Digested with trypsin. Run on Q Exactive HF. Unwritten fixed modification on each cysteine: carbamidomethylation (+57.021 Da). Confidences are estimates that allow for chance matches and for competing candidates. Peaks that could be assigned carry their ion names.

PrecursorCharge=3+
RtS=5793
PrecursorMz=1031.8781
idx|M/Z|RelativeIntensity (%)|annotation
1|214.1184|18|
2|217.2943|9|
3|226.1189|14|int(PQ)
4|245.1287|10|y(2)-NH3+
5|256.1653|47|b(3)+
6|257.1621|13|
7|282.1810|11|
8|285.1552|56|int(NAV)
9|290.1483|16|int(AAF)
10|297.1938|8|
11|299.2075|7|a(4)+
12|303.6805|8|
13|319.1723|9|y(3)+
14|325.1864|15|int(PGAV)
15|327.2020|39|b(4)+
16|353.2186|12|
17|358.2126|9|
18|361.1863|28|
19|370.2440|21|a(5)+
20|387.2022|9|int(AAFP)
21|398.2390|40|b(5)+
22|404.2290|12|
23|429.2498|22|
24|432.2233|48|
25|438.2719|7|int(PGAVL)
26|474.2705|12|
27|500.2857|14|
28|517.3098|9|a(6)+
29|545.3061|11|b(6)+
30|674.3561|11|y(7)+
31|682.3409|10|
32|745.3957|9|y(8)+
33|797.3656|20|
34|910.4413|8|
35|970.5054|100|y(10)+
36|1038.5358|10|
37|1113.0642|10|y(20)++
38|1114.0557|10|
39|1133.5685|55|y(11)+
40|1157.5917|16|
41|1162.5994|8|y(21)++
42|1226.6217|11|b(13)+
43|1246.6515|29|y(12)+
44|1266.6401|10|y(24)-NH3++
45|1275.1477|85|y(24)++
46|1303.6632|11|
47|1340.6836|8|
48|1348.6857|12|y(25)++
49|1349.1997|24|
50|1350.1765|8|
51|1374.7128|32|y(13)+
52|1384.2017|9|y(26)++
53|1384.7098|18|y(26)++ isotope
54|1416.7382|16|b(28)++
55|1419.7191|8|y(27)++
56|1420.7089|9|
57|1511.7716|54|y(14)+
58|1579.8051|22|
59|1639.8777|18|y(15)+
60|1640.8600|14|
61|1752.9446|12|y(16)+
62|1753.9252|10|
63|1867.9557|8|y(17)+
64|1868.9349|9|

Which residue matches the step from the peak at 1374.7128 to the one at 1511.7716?
Subtraction gives 137.0588, which matches the residue mass of histidine (H) (137.0589).

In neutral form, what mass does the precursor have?
Using (m/z − 1.00728) × 3, the mass is 3092.612 Da.

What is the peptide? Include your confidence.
{"AAIAAFPGAVLEDDIKHQIYPQAANAVGSR": "confident, 99%"}

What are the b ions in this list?
b3, b4, b5, b6, b13 and b28.

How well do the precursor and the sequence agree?
Calculated m/z 1031.8754 implies an error of +2.6 ppm.

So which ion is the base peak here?
The peak at m/z 970.5054 is assigned to y(10)+, which represents the last 10 residues (PQAANAVGSR), charge 1+.

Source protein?
Aspartate-semialdehyde dehydrogenase (asd, P10539), residues 271 to 300.